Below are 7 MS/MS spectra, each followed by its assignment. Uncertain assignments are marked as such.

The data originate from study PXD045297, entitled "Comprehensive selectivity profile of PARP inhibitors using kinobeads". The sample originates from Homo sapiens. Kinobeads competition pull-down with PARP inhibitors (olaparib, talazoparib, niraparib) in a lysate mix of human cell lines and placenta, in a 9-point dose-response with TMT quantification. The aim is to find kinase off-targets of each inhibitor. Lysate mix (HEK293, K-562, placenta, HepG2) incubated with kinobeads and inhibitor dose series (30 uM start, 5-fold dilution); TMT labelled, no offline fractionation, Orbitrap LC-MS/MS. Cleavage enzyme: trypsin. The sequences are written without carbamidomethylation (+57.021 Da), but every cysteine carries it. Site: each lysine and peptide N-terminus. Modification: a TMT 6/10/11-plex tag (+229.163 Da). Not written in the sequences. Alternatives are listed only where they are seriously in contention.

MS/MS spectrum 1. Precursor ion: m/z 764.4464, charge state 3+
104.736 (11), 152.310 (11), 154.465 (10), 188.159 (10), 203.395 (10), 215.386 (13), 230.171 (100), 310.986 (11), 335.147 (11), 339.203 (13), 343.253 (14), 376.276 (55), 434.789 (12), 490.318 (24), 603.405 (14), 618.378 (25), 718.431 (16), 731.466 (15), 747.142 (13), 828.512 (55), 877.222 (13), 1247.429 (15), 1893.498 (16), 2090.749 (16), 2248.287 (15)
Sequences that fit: {"LFLDRDLM[+15.9949]TLPIQNK": 0.99}
What each peak is:
230.171	tag ion
339.203	internal PIQ
343.253	b1
376.276	y1
490.318	b2
603.405	b3
618.378	y3
718.431	b4
731.466	y4
828.512	y5

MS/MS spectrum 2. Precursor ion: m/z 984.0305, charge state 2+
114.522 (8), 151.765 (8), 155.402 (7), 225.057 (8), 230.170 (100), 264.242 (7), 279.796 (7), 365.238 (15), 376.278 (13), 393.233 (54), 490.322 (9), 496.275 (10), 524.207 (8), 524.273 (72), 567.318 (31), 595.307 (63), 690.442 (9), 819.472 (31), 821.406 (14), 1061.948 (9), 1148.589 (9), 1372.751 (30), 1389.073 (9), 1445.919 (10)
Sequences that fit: {"YMAPEVLDESLNK": 0.99}
What each peak is:
230.170	tag ion
365.238	a1
376.278	y1
393.233	b1
490.322	y2
496.275	a2
524.273	b2
567.318	a3
595.307	b3
690.442	y4
819.472	y5
821.406	b5
1148.589	b8
1372.751	y10

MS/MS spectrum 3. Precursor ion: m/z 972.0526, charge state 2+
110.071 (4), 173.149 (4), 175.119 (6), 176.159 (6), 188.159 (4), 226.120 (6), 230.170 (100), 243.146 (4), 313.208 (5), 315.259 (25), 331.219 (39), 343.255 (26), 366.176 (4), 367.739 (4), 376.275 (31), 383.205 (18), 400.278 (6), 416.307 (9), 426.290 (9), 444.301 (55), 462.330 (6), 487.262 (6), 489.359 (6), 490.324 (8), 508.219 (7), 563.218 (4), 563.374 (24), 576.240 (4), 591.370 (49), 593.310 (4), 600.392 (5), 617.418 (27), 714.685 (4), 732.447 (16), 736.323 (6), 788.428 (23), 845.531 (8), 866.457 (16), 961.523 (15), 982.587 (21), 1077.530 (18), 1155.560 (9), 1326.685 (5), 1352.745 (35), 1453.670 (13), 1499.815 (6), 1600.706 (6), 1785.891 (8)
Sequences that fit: {"TLFPGTDHIDQLK": 0.99}
What each peak is:
110.071	Imm-H
230.170	tag ion
331.219	b1
366.176	internal DHI
376.275	y1
416.307	a2
426.290	b2-H2O
444.301	b2
489.359	y2
563.374	a3
591.370	b3
600.392	y3-NH3
617.418	y3
732.447	y4
845.531	y5
961.523	b7
982.587	y6
1326.685	b10
1352.745	y10
1499.815	y11

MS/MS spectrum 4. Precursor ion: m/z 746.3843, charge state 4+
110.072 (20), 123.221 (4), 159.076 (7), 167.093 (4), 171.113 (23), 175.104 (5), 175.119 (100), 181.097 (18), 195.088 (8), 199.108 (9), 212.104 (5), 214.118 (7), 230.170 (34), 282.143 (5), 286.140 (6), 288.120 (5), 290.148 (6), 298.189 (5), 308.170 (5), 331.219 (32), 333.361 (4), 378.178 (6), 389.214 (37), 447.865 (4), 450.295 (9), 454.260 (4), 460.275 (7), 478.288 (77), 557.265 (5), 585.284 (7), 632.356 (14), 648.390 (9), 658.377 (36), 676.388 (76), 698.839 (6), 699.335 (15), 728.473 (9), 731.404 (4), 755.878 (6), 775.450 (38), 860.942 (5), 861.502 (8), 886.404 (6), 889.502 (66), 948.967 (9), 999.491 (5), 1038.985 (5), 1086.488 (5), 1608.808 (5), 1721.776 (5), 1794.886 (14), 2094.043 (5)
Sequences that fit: {"TFPTVNPTTGEVIGHVAEGDRADVDR": 0.90}
What each peak is:
110.072	Imm-H
159.076	internal TG
167.093	internal GH-CO
171.113	internal IG
175.119	y1
181.097	internal PT-H2O
195.088	internal GH
199.108	internal PT
212.104	internal NP
214.118	internal VN
230.170	tag ion
286.140	internal GEV
288.120	internal TGE
290.148	y2
308.170	internal IGH
331.219	b1
389.214	y3
450.295	a2
460.275	b2-H2O
478.288	b2
557.265	y5-H2O
648.390	a4
658.377	b4-H2O
676.388	b4
698.839	y13^2
775.450	b5
861.502	a6
886.404	y8-NH3
889.502	b6
1038.985	y20-NH3^2
1086.488	y10-NH3
1608.808	y15
1794.886	y17
2094.043	y20

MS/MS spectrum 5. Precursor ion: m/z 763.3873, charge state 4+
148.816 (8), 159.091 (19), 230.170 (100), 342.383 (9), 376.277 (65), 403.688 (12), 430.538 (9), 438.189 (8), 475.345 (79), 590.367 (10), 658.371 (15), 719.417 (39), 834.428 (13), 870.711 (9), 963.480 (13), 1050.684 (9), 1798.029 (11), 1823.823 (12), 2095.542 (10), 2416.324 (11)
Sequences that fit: {"KVGGGGTAGGDRWEGEDEDEDVK": 0.90}
What each peak is:
159.091	Imm-W
230.170	tag ion
376.277	y1
475.345	y2
590.367	y3
658.371	b11^2
719.417	y4
834.428	y5
963.480	y6

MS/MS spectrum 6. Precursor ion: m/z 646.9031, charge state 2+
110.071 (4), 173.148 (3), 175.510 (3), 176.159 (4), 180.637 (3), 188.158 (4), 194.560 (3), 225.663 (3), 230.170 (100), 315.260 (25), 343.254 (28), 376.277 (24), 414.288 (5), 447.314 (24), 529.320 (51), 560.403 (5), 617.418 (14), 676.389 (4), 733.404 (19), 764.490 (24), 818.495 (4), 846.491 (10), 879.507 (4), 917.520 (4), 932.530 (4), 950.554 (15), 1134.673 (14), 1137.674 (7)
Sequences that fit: {"IADFGLAK": 0.70, "LADFGLAK": 0.30}
Mass alone cannot separate the I and L versions.
What each peak is (best match):
230.170	tag ion
315.260	a1
343.254	b1
376.277	y1
414.288	b2
447.314	y2
529.320	b3
560.403	y3
617.418	y4
676.389	b4
733.404	b5
764.490	y5
818.495	a6
846.491	b6
879.507	y6
917.520	b7
932.530	y7-H2O
950.554	y7

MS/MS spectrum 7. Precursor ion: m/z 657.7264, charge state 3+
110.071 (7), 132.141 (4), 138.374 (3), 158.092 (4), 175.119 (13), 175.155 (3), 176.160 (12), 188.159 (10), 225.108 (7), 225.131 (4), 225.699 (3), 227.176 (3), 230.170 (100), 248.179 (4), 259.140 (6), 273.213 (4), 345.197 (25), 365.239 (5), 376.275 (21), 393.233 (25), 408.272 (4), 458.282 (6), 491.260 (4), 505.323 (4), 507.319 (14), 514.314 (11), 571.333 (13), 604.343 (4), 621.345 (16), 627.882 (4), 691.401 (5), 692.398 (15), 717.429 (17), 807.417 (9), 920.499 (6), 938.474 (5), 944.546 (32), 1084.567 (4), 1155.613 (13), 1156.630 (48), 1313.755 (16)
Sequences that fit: {"DLKPDNILISQTR": 0.99}
What each peak is:
158.092	y1-NH3
175.119	y1
230.170	tag ion
259.140	y2-NH3
345.197	b1
408.272	b3^2
458.282	b2
491.260	y4
514.314	b5^2
571.333	b6^2
604.343	y5
627.882	b7^2
717.429	y6
944.546	y8
1156.630	y10